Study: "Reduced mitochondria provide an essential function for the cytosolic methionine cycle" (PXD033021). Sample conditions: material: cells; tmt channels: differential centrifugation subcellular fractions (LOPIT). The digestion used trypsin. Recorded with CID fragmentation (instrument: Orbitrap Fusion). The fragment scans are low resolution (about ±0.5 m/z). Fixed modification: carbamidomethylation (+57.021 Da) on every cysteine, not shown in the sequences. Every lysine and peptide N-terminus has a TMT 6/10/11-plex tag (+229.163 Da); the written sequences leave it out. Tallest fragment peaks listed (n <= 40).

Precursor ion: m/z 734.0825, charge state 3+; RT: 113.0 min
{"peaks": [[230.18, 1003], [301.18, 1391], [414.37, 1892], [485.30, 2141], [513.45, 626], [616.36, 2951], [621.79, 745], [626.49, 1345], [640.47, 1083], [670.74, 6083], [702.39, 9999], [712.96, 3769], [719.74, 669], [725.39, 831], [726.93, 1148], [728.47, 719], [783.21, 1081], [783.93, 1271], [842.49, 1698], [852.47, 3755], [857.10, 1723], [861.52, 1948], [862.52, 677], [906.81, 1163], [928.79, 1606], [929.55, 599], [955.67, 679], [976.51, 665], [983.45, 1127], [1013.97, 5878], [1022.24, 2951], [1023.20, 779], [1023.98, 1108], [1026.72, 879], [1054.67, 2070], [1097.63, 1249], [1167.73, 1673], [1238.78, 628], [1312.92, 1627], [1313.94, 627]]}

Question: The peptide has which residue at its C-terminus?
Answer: The residue is arginine (R).

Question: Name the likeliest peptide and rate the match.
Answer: DVGRPITQQDIIFVVDR (0.99)

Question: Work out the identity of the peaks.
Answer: 670.74 = b10(2+), 1013.97 = b16(2+), 861.52 = y7, 857.10 = b13(2+), 928.79 = y16(2+), 783.93 = b12(2+), 906.81 = b14(2+), 726.93 = b11(2+), 640.47 = b4-NH3, 728.47 = precursor-H2O(3+), 862.52 = y7 isotope, 976.51 = y8